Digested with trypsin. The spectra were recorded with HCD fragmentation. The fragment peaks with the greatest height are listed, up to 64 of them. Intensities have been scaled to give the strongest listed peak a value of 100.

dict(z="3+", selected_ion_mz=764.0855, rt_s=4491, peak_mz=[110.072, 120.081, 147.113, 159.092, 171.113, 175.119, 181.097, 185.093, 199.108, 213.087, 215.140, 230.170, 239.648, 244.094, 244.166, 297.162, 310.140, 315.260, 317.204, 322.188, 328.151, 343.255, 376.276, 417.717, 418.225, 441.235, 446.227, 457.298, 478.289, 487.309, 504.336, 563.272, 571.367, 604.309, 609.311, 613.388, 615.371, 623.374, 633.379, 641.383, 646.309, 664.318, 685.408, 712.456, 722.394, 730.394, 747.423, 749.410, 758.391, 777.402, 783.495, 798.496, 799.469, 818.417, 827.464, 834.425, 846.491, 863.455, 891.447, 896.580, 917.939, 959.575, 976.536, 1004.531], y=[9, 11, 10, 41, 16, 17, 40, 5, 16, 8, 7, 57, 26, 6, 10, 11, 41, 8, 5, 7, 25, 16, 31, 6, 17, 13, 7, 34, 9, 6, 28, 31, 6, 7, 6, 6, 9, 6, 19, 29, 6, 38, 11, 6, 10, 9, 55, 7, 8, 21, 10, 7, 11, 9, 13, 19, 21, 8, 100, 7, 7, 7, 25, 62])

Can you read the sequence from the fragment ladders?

The neutral mass calculated from the precursor m/z 764.0855 and charge 3+ is 2289.235 Da.

Reading from the C-terminal end, the y series starts at water plus a proton (19.018):
y1 376.276: +357.258 = K(+229.16)
y2 504.336: +128.060 = Q
y3 633.379: +129.043 = E
y4 747.423: +114.044 = N
y5 846.491: +99.068 = V
y6 959.575: +113.084 = L/I
Gap between the last y ion and the whole peptide (MH+): 1330.67 = a gap that this step does not resolve

b ions read from the N-terminal end; the starting point is a proton (1.007):
b1 317.204: +316.197 = S with the terminal +229.16
b3 563.272: +246.068 = a mass that would fit D + M
b4 664.318: +101.046 = T
b5 777.402: +113.084 = L/I
b6 834.425: +57.023 = G
b7 891.447: +57.022 = G
b8 1004.531: +113.084 = L/I

Across the two ladders, b 1004.531 to the complement of y 959.575: 327.14 = a gap that this step does not resolve

Reading, N- to C-terminus: [+229.1629]-S<246.068>TLGGL<327.14>LVNEQK[+229.1629] (unresolved stretches are given as masses). Any L could be I.

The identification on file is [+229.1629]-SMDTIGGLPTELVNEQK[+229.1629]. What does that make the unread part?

MD accounts for the 246.068 gap (calc. 246.067).
PTE accounts for the 327.14 gap (calc. 327.143).
The peptide's calculated mass is 2289.229 Da.

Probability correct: 0.99
Fragment assignments:
171.113,int. IG
181.097,int. PT-H2O
199.108,int. PT
215.140,int. TI
230.170,whole tag
244.094,int. NE
310.140,int. PTE-H2O
317.204,b1
328.151,int. PTE
376.276,y1
441.235,int. LPTE
487.309,y2-NH3
504.336,y2
563.272,b3
615.371,y3-H2O
633.379,y3
646.309,b4-H2O
664.318,b4
730.394,y4-NH3
747.423,y4
749.410,a5
777.402,b5
834.425,b6
846.491,y5
863.455,a7
891.447,b7
959.575,y6
976.536,a8
1004.531,b8